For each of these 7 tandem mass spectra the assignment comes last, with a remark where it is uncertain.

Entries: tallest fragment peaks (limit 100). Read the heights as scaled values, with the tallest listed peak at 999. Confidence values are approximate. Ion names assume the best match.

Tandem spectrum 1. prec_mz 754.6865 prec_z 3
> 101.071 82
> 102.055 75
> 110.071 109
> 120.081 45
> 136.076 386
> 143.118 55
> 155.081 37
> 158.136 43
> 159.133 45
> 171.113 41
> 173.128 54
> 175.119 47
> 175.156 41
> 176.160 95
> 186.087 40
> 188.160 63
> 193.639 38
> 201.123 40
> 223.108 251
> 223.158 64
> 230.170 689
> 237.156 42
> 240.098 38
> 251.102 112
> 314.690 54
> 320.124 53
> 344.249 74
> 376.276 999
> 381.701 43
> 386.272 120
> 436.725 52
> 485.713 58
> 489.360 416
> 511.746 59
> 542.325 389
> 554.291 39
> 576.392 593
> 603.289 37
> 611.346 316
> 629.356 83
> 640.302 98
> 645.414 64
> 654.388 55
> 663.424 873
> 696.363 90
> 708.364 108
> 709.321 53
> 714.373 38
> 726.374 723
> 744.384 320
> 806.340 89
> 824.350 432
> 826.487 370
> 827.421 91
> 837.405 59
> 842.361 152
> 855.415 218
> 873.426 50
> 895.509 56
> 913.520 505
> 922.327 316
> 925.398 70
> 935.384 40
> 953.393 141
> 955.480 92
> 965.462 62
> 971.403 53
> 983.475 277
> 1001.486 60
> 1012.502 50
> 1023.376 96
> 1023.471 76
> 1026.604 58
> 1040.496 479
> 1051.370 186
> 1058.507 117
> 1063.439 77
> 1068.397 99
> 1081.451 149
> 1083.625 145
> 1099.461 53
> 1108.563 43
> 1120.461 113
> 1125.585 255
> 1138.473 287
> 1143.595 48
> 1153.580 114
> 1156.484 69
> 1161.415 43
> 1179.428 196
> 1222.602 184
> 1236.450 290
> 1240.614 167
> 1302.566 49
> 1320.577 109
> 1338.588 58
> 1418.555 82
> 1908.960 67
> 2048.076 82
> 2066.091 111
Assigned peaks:
376.276,y1
489.360,y2
576.392,y3
663.424,y4
826.487,y5
913.520,y6
1026.604,y7
1083.625,y8
386.272,b1
193.639,b1++
237.156,b2++
640.302,b3
922.327,b5
1051.370,b6
1179.428,b7
1236.450,b8
645.414,y4-H2O
895.509,y6-H2O
709.321,b4-H3PO4
824.350,b5-H3PO4
953.393,b6-H3PO4
1081.451,b7-H3PO4
1161.415,b7-H2O
1138.473,b8-H3PO4
1338.588,b10-H3PO4
1418.555,b10-H2O
935.384,b14-NH3++
1023.376,a6
143.118,GL-CO internal
171.113,GL internal
173.128,LS-CO internal
186.087,QG internal
201.123,LS internal
223.108,SY-CO internal
251.102,SY internal
101.071,imm. Q
102.055,imm. E
136.076,imm. Y
230.170,whole tag
Candidate: (+229.16)-RSS(+79.97)S(+79.97)DEQGLSYSSLK(+229.16), moderate, 70%; or (+229.16)-RS(+79.97)SS(+79.97)DEQGLSYSSLK(+229.16), very low, 15%; or (+229.16)-RSS(+79.97)SDEQGLS(+79.97)YSSLK(+229.16), very low, 5%; or (+229.16)-RS(+79.97)S(+79.97)SDEQGLSYSSLK(+229.16), very low, 5%

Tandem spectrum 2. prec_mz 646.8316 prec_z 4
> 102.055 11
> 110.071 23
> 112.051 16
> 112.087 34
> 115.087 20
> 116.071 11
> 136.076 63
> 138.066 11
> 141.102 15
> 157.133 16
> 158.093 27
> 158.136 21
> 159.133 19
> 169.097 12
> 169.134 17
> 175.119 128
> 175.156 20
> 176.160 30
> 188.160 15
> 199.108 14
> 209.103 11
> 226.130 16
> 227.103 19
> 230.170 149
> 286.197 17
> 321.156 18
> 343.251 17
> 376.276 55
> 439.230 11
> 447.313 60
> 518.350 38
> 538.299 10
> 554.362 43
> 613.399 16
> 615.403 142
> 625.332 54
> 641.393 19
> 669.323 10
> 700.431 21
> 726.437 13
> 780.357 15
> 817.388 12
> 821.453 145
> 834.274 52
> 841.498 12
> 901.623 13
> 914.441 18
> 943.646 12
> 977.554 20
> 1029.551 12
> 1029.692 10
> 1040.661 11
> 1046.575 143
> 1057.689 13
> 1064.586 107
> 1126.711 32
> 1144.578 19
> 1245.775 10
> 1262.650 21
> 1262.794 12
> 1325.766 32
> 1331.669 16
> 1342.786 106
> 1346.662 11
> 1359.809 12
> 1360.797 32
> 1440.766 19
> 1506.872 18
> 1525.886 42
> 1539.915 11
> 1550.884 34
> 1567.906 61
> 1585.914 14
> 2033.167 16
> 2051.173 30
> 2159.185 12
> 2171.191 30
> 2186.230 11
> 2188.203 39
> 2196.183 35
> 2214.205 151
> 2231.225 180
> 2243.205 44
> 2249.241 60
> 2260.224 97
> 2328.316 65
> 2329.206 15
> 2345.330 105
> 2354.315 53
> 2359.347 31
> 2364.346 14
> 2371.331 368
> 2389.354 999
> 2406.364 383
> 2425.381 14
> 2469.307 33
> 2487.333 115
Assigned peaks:
175.119,y1
439.230,y3
538.299,y4
625.332,y5
821.453,y7
977.554,y8
343.251,b1
943.646,b4
1057.689,b5
1440.766,b8
158.093,y1-NH3
321.156,y2-NH3
1046.575,y9-H3PO4
1262.650,y11-H3PO4
1040.661,b5-NH3
1126.711,b6-H3PO4
1342.786,b8-H3PO4
1029.692,a5
112.087,imm. R-NH3
136.076,imm. Y
230.170,whole tag
Candidate: (+229.16)-LSK(+229.16)RNS(+79.97)TDS(+79.97)RPVSVTYR, high, 95%
Modified residues: a TMT 6/10/11-plex tag on the N-terminus, a TMT 6/10/11-plex tag on K3, phosphorylation on S6 and phosphorylation on S9
Bond coverage: 10 of 16
Order not shown by the fragments: S2-R4, S6-D8, P11-V12, T15-Y16

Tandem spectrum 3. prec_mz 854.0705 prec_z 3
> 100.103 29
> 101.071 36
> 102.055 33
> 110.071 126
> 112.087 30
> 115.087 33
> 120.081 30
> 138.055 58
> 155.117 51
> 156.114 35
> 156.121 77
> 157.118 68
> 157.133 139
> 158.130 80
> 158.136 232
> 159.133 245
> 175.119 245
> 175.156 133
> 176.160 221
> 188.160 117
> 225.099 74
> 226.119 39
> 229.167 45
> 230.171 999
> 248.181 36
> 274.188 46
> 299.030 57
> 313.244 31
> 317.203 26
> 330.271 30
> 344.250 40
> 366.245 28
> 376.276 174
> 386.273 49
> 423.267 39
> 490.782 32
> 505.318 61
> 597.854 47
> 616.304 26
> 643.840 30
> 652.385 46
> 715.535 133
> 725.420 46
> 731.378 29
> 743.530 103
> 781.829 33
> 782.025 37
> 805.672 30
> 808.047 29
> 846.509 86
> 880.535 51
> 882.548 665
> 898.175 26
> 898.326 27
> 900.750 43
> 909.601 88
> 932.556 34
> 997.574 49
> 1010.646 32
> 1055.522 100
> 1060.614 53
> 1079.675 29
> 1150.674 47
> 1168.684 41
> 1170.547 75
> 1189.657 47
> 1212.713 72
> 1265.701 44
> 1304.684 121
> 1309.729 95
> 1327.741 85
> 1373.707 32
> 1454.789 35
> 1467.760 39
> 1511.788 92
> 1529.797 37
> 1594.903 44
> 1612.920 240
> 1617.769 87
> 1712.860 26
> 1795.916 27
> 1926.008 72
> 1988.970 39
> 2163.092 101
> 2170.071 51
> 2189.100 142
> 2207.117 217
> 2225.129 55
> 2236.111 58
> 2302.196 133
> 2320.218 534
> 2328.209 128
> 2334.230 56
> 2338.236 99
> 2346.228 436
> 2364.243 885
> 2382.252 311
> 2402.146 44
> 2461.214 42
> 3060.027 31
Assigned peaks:
376.276,y1
505.318,y2
652.385,y3
1055.522,y7
1170.547,y8
386.273,b1
743.530,b2
909.601,b4-H3PO4
1010.646,b5-H3PO4
715.535,a2
102.055,imm. E
112.087,imm. R-NH3
120.081,imm. F
230.171,whole tag
Candidate: (+229.16)-RK(+229.16)PS(+79.97)TS(+79.97)DDSDSNFEK(+229.16), very low, 15%; or (+229.16)-RK(+229.16)PSTSDDS(+79.97)DS(+79.97)NFEK(+229.16), very low, 15%; or (+229.16)-RK(+229.16)PSTS(+79.97)DDSDS(+79.97)NFEK(+229.16), very low, 15%; or (+229.16)-RK(+229.16)PS(+79.97)TSDDSDS(+79.97)NFEK(+229.16), very low, 10%

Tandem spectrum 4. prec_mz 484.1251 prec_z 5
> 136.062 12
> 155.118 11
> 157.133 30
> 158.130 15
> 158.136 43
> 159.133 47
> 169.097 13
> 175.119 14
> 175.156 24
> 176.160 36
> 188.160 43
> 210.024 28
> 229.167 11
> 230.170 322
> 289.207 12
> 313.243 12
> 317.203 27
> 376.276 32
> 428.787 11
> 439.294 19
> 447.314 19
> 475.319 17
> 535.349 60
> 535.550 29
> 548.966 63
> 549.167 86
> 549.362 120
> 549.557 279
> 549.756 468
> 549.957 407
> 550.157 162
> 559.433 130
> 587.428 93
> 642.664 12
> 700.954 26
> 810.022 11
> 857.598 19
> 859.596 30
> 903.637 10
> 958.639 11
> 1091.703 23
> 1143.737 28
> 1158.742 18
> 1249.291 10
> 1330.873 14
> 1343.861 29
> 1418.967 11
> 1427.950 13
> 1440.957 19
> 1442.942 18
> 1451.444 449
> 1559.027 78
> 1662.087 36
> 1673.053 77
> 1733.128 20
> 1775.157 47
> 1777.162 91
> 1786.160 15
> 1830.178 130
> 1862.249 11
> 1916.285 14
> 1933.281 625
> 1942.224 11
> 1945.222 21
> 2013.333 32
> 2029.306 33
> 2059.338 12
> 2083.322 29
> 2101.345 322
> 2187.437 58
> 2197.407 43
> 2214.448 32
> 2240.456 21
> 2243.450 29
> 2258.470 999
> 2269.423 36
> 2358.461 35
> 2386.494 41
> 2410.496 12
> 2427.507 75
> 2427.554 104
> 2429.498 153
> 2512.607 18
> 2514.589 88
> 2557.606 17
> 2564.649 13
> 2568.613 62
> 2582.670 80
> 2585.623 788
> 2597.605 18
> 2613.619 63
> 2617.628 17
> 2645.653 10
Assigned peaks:
376.276,y1
447.314,y2
903.637,y4
1418.967,y7
1662.087,y10
1733.128,y11
1830.178,y12
587.428,b1
428.787,b4++
559.433,a1
230.170,whole tag
Candidate: (+229.16)-K(+229.16)PATAAGTK(+229.16)K(+229.16)VAK(+229.16), high, 90%
Modified residues: a TMT 6/10/11-plex tag on the N-terminus, a TMT 6/10/11-plex tag on K1, a TMT 6/10/11-plex tag on K9, a TMT 6/10/11-plex tag on K10 and a TMT 6/10/11-plex tag on K13
Bond coverage: 8 of 12
Order not shown by the fragments: G7-K9, K10-V11

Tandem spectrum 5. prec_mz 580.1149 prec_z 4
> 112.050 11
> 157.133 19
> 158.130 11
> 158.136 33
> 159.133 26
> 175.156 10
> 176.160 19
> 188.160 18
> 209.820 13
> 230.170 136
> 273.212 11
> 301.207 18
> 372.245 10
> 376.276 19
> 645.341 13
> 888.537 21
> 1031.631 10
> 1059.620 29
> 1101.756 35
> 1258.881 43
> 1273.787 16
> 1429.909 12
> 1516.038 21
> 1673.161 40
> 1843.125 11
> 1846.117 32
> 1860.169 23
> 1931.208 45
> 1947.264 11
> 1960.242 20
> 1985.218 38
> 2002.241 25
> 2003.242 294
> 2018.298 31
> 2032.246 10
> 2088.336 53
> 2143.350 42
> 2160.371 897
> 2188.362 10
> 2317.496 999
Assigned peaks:
376.276,y1
888.537,y7
1429.909,b8
230.170,whole tag
Candidate: (+229.16)-SAGAAQK(+229.16)K(+229.16)PAATTAK(+229.16), low, 60%

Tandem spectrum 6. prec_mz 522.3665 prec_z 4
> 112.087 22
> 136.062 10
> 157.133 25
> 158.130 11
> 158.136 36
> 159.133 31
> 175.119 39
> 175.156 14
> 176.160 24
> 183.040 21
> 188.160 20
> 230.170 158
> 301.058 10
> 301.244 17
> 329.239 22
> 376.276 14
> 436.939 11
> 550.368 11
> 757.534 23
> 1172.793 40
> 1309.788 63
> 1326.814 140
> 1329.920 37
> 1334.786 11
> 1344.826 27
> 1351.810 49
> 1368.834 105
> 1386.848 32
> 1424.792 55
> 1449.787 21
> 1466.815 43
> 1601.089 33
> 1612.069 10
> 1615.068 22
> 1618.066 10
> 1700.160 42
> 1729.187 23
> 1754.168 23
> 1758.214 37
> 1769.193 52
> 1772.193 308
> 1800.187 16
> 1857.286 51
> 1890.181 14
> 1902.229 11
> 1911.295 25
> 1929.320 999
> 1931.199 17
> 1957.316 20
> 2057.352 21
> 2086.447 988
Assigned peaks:
376.276,y1
1329.920,y6
1758.214,y8
329.239,b1
757.534,b3
301.244,a1
2086.447,prec
230.170,whole tag
Candidate: (+229.16)-VAK(+229.16)PK(+229.16)K(+229.16)AAK(+229.16), high, 90%
Modified residues: a TMT 6/10/11-plex tag on the N-terminus, a TMT 6/10/11-plex tag on K3, a TMT 6/10/11-plex tag on K5, a TMT 6/10/11-plex tag on K6 and a TMT 6/10/11-plex tag on K9
Bond coverage: 3 of 8
Order not shown by the fragments: A2-K3, P4-A8

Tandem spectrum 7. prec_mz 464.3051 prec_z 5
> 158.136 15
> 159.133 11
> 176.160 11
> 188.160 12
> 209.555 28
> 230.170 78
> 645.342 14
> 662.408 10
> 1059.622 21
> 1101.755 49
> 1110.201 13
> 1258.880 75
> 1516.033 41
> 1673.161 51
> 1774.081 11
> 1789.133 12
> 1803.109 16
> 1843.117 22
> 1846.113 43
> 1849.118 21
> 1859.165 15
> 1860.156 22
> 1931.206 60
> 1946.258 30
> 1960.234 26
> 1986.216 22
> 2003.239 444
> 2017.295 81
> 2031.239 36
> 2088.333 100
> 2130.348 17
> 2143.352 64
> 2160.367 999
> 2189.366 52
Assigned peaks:
1258.880,y5
1673.161,y7
1946.258,y10
2017.295,y11
645.342,b5
1059.622,b7
230.170,whole tag
Candidate: (+229.16)-AASGEGK(+229.16)PK(+229.16)AK(+229.16)K(+229.16), high, 90%
Modified residues: a TMT 6/10/11-plex tag on the N-terminus, a TMT 6/10/11-plex tag on K7, a TMT 6/10/11-plex tag on K9, a TMT 6/10/11-plex tag on K11 and a TMT 6/10/11-plex tag on K12
Bond coverage: 4 of 11
Order not shown by the fragments: S3-E5, G6-K7, P8-K12

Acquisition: Taxonomy: Homo sapiens. Proteolysis was carried out with trypsin. Acquisition instrument: Q Exactive HF-X. Fragment m/z values are singly charged equivalents where a charge could be assigned, and as recorded otherwise.